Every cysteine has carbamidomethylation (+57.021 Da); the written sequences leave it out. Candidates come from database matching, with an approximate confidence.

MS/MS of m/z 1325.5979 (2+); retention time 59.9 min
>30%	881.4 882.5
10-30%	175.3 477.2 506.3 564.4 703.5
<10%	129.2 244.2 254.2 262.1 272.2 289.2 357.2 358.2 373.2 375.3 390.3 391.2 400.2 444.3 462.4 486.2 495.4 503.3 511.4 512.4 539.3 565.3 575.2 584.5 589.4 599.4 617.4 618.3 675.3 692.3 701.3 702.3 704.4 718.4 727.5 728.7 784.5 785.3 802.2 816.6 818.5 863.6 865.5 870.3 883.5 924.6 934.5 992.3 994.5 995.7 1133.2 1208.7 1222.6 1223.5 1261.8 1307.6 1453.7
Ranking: {"MKDELSNSQTFM(+15.99)GGNIPGYSSTNR": "almost certain"}
Theoretical neutral mass: 2649.1799 Da
Precursor error: +0.5 ppm
Share of listed intensity explained: 59%
Bonds covered: 13 of 23
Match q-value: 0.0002
Measured neutral mass: 2649.181 Da
Stretches of unproven order: M1-D3, E4-L5, S6-N7, S8-M12, G13-N15
Annotated peaks: 175.3 y1, 272.2 y2-NH3, 289.2 y2, 357.2 b3-H2O, 373.2 y3-NH3, 375.3 b3, 390.3 y3, 477.2 y4, 486.2 b4-H2O, 564.4 y5, 589.4 a5, 599.4 b5-H2O, 617.4 b5, 727.5 y6, 728.7 y6 iso1, 784.5 y7, 785.3 y7 iso1, 818.5 b7, 863.6 y8-H2O, 881.4 y8, 882.5 y8 iso1, 994.5 y9, 1222.6 y12, 1223.5 y12 iso1

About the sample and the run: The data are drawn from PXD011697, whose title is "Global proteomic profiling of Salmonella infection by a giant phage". Protease used: trypsin. Mass spectrometer: Orbitrap Fusion Lumos. Fragments were measured at unit resolution, so match them within 0.5 m/z.